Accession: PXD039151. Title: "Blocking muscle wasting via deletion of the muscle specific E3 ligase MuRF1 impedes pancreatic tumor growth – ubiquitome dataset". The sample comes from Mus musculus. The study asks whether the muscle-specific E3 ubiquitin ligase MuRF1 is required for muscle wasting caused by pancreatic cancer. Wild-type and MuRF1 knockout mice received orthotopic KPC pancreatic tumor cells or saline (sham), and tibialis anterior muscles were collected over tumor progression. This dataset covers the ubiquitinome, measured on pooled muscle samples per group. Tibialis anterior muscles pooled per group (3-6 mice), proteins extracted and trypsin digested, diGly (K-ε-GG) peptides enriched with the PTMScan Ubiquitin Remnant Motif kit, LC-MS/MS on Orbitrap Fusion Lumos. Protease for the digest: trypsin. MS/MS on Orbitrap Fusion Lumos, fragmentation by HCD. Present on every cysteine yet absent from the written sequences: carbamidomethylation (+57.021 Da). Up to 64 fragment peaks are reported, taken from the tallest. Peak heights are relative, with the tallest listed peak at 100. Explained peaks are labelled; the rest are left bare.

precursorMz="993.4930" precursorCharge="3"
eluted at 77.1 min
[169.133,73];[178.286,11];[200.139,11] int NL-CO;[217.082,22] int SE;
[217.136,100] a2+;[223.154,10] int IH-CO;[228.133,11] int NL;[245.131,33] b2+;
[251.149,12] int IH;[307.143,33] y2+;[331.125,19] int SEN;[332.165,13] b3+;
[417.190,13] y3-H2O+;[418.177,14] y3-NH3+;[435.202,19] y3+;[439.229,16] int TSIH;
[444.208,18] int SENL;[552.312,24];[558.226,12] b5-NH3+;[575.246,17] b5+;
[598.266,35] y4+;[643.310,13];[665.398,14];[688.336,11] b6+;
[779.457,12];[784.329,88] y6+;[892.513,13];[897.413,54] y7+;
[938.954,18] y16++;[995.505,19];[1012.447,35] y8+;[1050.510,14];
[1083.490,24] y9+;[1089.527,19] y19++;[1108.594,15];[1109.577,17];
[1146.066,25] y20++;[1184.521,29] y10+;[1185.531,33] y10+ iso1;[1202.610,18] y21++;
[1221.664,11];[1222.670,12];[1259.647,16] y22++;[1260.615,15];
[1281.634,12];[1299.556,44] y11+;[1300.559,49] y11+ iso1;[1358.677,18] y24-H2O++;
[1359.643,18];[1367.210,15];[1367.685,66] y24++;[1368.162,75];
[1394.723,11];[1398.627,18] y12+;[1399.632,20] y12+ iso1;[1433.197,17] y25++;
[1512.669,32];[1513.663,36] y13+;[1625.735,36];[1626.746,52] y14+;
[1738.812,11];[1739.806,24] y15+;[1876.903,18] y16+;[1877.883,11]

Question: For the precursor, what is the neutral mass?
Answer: From (m/z − 1.00728) × 3 we get 2977.457 Da.

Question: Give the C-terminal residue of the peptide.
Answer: K, that is, lysine.

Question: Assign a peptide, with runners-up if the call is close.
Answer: IMSENLLTSIHILN[+0.9840]VDTADIGEYQCK
Probability: 0.85
Could also be: something unlisted [0.15]

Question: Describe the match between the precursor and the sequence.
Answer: We calculate m/z 993.4877, so the error is +5.3 ppm.

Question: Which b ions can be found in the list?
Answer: b2, b3, b5 and b6.

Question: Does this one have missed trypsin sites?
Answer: No missed sites.

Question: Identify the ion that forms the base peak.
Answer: The signal at m/z 217.136 corresponds to a2+, namely the first 2 residues (IM), charge 1+, minus CO.